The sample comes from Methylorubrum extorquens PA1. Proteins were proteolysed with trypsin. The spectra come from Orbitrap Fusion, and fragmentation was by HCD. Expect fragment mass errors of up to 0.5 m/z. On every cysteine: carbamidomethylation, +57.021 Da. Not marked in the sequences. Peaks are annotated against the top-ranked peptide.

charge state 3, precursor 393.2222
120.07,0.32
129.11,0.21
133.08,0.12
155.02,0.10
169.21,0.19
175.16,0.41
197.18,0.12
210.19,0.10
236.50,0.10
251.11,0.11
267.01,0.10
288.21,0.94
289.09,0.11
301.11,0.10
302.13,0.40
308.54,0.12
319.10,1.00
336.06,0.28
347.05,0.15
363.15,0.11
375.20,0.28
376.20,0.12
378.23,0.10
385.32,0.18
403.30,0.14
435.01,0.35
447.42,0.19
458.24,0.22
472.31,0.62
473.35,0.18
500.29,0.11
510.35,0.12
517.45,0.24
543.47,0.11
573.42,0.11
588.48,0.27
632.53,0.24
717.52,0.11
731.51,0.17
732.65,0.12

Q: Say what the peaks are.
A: 175.16 y1, 375.20 y3, 472.31 y4, 632.53 y5, 731.51 y6, 435.01 y7++, 197.18 b2, 447.42 b4, 169.21 a2, 473.35 y4 13C

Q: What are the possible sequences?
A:
* PVIHVCPLSR (0.99)